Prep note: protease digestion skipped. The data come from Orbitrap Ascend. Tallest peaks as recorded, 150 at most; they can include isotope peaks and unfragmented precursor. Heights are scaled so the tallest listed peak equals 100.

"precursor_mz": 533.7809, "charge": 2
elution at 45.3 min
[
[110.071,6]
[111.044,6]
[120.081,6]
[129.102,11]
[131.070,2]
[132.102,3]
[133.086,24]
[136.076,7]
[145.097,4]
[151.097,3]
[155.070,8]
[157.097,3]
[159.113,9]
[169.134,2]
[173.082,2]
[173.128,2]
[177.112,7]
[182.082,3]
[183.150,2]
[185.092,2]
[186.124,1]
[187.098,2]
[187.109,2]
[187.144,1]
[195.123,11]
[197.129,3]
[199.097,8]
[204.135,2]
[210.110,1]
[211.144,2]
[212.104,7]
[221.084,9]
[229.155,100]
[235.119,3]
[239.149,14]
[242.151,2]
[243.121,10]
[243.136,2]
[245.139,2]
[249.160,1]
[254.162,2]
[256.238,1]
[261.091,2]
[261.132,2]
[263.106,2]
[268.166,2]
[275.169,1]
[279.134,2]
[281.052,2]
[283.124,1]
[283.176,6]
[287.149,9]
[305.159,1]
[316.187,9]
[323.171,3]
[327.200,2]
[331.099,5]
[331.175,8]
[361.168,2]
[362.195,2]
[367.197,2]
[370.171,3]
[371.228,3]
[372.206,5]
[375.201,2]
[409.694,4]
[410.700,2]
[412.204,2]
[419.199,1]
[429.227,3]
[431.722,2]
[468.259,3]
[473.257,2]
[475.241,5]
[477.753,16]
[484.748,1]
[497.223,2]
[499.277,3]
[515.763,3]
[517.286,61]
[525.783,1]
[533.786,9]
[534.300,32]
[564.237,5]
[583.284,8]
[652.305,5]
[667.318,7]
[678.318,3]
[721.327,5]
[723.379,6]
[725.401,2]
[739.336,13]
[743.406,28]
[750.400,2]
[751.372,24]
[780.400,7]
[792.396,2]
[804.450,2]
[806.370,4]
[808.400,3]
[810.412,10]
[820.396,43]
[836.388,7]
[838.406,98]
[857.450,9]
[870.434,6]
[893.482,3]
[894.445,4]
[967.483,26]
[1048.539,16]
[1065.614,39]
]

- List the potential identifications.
  VPDRDPASPL (very strong)

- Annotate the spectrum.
  132.102 = y1, 229.155 = y2, 316.187 = y3, 870.434 = y8, 967.483 = y9, 197.129 = b2, 468.259 = b4, 583.284 = b5, 751.372 = b7, 838.406 = b8, 211.144 = y2-H2O, 475.241 = y9-H2O(2+), 820.396 = b8-H2O, 169.134 = a2, 723.379 = a7, 810.412 = a8, 652.305 = int. PDRDPA

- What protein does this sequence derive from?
  Transmembrane glycoprotein NMB (GPNMB, Q14956), residues 485 to 494.

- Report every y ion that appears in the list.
  y1, y2, y3, y8 and y9.

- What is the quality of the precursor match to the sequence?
  The calculated m/z is 533.7800, so the error is +1.7 ppm.

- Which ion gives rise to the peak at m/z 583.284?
  m/z 583.284 represents b5, namely the first 5 residues (VPDRD), charge 1+.